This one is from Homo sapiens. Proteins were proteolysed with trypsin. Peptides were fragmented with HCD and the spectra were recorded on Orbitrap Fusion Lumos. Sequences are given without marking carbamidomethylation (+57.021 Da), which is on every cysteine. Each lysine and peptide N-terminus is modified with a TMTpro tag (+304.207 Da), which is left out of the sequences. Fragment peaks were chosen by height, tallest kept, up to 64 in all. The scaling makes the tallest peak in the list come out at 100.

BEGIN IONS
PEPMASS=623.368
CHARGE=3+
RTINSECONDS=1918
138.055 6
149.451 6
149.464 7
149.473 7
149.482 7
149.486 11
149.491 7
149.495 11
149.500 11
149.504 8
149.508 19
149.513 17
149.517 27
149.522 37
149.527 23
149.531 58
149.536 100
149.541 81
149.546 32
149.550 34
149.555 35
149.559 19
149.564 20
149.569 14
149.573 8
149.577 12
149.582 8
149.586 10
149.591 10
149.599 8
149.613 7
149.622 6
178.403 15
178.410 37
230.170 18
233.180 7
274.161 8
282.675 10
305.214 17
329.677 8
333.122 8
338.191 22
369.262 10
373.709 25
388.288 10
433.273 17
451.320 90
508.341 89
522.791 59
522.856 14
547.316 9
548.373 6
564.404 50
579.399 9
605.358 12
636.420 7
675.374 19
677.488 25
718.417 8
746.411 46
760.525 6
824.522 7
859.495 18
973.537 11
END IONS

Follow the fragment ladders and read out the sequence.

The neutral mass calculated from the precursor m/z 623.368 and charge 3+ is 1867.082 Da.

y series from the C-terminal end, starting value H2O + H+ (19.018):
y1 451.320: +432.302 = K(+304.21)
y2 564.404: +113.084 = L/I
y3 677.488: +113.084 = L/I
y4 824.522: +147.034 = M(+15.99)
MH+ exceeds the last y ion by 1043.57, corresponding to a gap, left open

b-ion ladder, read starting at the N-terminus, from a single proton (1.007):
b1 433.273: +432.266 = Q with the terminal +304.21
b2 547.316: +114.043 = N
b3 675.374: +128.058 = Q
b4 746.411: +71.037 = A
b5 859.495: +113.084 = L/I
b6 973.537: +114.042 = N

Joining the ladders at b 973.537 and y 824.522: 71.04 = A

This spectrum was matched to QNQALNAM(ox)LIK, which has a computed mass of 1867.085 Da. The ladders do not distinguish L from I.

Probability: 0.99
What each peak is: y1 = 451.320, y2 = 564.404, y3 = 677.488, y4 = 824.522, y10^2 = 718.417, b1 = 433.273, b2 = 547.316, b3 = 675.374, b4 = 746.411, b5 = 859.495, b6 = 973.537, y4-CH4SO = 760.525, int. NAM(ox) = 333.122, whole tag = 305.214